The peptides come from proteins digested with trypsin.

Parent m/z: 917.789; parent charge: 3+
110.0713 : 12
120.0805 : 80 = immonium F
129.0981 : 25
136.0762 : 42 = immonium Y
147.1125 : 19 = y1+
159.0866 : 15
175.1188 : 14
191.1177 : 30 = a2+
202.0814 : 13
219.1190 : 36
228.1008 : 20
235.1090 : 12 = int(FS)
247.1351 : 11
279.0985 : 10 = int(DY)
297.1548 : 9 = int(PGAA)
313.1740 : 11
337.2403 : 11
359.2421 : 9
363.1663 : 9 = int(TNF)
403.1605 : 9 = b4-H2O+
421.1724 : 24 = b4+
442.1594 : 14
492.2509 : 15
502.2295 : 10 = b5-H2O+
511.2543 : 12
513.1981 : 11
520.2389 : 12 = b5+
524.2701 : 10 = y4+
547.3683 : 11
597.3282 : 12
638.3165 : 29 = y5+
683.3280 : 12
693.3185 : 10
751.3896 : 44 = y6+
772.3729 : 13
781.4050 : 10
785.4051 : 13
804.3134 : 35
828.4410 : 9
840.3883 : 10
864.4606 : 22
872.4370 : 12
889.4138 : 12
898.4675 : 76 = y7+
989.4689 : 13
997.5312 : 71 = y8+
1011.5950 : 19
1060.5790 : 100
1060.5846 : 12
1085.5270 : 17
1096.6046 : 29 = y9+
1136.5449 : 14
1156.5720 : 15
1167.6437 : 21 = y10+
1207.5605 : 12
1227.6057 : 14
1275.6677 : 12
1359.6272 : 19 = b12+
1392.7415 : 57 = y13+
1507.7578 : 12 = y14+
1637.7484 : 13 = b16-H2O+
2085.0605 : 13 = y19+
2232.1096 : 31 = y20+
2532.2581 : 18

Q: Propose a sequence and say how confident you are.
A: FASDVFSTNFKDPGAAVVFINDYVK (0.90)

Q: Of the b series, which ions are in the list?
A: b4, b5 and b12.